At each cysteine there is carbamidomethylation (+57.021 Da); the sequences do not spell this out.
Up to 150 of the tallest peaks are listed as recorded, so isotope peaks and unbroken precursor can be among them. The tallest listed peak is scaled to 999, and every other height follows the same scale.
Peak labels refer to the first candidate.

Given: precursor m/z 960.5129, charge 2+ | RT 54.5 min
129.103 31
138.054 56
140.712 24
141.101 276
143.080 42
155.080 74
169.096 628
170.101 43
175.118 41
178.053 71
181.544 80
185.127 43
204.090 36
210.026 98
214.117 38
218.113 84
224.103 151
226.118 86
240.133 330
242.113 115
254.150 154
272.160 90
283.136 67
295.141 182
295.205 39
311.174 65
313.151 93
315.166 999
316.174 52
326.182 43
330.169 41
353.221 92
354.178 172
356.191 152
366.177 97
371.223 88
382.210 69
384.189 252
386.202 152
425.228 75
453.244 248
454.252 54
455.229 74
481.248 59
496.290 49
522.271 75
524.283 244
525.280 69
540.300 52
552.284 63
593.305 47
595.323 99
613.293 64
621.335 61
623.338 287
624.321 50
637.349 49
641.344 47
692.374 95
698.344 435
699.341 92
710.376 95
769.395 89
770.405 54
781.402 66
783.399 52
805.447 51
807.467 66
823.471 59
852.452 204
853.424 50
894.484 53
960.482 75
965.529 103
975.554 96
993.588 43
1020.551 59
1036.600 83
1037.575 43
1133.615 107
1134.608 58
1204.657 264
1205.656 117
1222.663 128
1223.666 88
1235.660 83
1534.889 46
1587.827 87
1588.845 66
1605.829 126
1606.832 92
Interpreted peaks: y3 +AAG (218.11) | y4 +P (315.17) | y5 +A (386.20) | y9 (698.34) | y10 +A (769.40) | b2 +LA (185.13) | b3 +S (272.16) | b4 +V (371.22) | b10 (823.47) | b12 +AV (993.59) | b15 +SAA (1222.66) | b20 (1605.83) | b3-H2O (254.15) | b4-H2O (353.22) | b10-H2O (805.45) | b12-H2O (975.55) | b14-H2O (1133.62) | b15-H2O (1204.66) | b20-H2O (1587.83) | int(PGS-H2O) (224.10) | int(PAG) (226.12) | int(AAP) (240.13) | int(PGS) (242.11) | int(APGS) (313.15) | int(PAGGA) (354.18) | int(PGSAA) (384.19) | int(PAGGAV) (453.24) | y10 iso1 (770.41) | b15-H2O iso1 (1205.66) | b15 iso1 (1223.67) | b20 iso1 (1606.83)
Possible identities:
- LASVPAGGAVAVSAAPGSAAPAAG | 0.90
Mods: none
Molecular formula: C83H138N24O28
Precursor error: +0.0 ppm
Bonds covered: 10 of 23
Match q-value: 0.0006
From protein: Large ribosomal subunit protein P2 (RPLP2, P05387)
Residues: 62-85
Neutral mass: 1919.011 Da

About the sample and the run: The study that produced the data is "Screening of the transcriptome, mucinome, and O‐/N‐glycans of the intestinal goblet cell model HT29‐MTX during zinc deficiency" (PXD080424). Biological source: Homo sapiens. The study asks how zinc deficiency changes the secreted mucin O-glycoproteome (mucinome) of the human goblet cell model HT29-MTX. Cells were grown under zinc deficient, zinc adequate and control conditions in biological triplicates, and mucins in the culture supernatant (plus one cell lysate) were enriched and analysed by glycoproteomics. The protein sample was treated with trypsin for digestion. Instrument used: Orbitrap Eclipse. Fragmentation used: HCD.